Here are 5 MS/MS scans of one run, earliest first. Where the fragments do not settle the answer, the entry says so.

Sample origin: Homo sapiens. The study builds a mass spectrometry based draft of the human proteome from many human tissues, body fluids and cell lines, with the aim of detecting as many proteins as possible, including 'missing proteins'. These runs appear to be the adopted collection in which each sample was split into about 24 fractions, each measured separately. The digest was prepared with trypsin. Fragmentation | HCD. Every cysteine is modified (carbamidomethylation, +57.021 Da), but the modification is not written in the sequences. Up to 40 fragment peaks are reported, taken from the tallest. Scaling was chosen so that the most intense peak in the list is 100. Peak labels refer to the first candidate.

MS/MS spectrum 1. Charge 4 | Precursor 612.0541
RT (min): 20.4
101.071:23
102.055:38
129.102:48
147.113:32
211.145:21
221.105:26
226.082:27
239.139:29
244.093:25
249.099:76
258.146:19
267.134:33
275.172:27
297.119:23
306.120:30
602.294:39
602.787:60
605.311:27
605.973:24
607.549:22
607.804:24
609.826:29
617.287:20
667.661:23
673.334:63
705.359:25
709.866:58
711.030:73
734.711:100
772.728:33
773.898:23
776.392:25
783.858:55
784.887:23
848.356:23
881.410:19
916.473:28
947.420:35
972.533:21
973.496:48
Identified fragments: 101.071 (Imm-Q) | 102.055 (a1) | 129.102 (y1-H2O) | 147.113 (y1) | 226.082 (b2-H2O) | 244.093 (b2) | 297.119 (b3-H2O) | 607.549 (precursor-H2O++++) | 607.804 (precursor-NH3++++) | 609.826 (y11++) | 617.287 (y5-NH3) | 673.334 (y18+++) | 705.359 (y6) | 709.866 (y13++) | 711.030 (y19+++) | 734.711 (y20+++) | 772.728 (y21+++) | 773.898 (y14++) | 776.392 (y7) | 881.410 (b8-H2O)
Shortlist:
1. ENALDRAEQAEADKKAAEDRSK: highly likely, 90%

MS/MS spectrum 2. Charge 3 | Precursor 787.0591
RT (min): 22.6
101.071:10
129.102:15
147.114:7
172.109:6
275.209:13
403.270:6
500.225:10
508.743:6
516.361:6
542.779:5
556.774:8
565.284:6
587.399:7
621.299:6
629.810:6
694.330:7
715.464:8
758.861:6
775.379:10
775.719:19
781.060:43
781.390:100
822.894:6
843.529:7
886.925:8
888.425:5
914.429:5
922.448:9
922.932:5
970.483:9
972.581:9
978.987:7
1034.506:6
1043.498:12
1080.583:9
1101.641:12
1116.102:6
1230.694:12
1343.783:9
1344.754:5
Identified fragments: 101.071 (a1) | 129.102 (y1-H2O) | 147.114 (y1) | 172.109 (a2) | 275.209 (y2) | 403.270 (y3) | 500.225 (b8-NH3++) | 508.743 (b8++) | 516.361 (y4) | 542.779 (y9-NH3++) | 556.774 (b9-NH3++) | 565.284 (b9++) | 587.399 (y5) | 621.299 (b10-NH3++) | 629.810 (b10++) | 694.330 (b11++) | 715.464 (y6) | 758.861 (b12++) | 781.060 (precursor-H2O+++) | 781.390 (precursor-NH3+++) | 822.894 (b13++) | 843.529 (y7) | 886.925 (b14++) | 888.425 (b7) | 978.987 (b16++) | 1034.506 (b17-NH3++)
Shortlist:
1. QAEDRCKQLEEEQQALQKK: highly likely, 90%

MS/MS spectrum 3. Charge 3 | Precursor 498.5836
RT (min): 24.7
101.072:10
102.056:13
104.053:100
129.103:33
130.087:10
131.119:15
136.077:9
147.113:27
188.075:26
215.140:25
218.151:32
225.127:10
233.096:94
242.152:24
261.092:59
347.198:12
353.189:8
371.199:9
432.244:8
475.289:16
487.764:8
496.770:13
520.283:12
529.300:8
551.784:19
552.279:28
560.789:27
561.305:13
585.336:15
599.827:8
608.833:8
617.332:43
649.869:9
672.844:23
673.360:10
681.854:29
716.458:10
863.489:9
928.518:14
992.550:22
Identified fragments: 101.072 (Imm-Q) | 102.056 (Imm-E) | 104.053 (Imm-M) | 129.103 (y1-H2O) | 130.087 (y1-NH3) | 147.113 (y1) | 218.151 (y2) | 233.096 (a2) | 242.152 (IQ internal) | 261.092 (b2) | 347.198 (y3) | 475.289 (y4) | 551.784 (y9-H2O++) | 552.279 (y9-NH3++) | 560.789 (y9++) | 585.336 (y10-CH4SO++) | 617.332 (y10++) | 672.844 (y11-H2O++) | 681.854 (y11++) | 928.518 (y8-CH4SO)
Shortlist:
1. MEIQEM(+15.99)QLKEAK: about even, 50%
2. MELQEM(+15.99)QLKEAK: about even, 50%
The sequence fits with Ile and with Leu.

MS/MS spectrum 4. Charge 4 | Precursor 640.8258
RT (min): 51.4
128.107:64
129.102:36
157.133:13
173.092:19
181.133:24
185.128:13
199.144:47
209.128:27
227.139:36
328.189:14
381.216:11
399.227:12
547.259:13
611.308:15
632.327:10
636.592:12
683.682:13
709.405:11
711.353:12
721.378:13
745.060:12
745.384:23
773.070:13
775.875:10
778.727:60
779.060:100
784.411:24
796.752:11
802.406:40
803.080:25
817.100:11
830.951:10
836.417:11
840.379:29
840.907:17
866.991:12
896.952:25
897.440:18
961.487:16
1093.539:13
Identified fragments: 128.107 (a1) | 129.102 (y1-H2O) | 157.133 (AL-CO internal) | 173.092 (AT internal) | 185.128 (AL internal) | 199.144 (a2) | 209.128 (b2-H2O) | 227.139 (b2) | 328.189 (b3) | 381.216 (b4-H2O) | 399.227 (b4) | 547.259 (y10++) | 611.308 (y11++) | 683.682 (y18+++) | 711.353 (y13++) | 721.378 (y19+++) | 745.060 (y20+++) | 775.875 (y14++) | 778.727 (y21+++) | 779.060 (y21+++ iso1) | 802.406 (y22+++) | 840.379 (y15++)
Shortlist:
1. (+42.01)-LATALQKLEEAEKAADESERGMK: highly likely, 90%

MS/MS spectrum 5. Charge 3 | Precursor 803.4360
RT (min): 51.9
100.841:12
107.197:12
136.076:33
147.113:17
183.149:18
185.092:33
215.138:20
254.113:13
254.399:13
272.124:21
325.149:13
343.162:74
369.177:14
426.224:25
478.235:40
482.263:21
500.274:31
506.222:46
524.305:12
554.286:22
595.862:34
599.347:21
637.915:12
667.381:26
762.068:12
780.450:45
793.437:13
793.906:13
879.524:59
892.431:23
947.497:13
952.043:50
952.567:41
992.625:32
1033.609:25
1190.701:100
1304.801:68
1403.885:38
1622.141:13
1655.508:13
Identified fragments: 136.076 (Imm-Y) | 185.092 (b2) | 215.138 (TI internal) | 254.113 (b3-H2O) | 272.124 (b3) | 325.149 (b4-H2O) | 343.162 (b4) | 426.224 (y3) | 500.274 (PSTTI internal) | 506.222 (b5) | 554.286 (y4) | 595.862 (y10++) | 780.450 (y6) | 879.524 (y7) | 952.043 (y17++) | 1190.701 (y10)
Shortlist:
1. PSSAYPSTTIVNPTIVLLQHNR: highly likely, 90%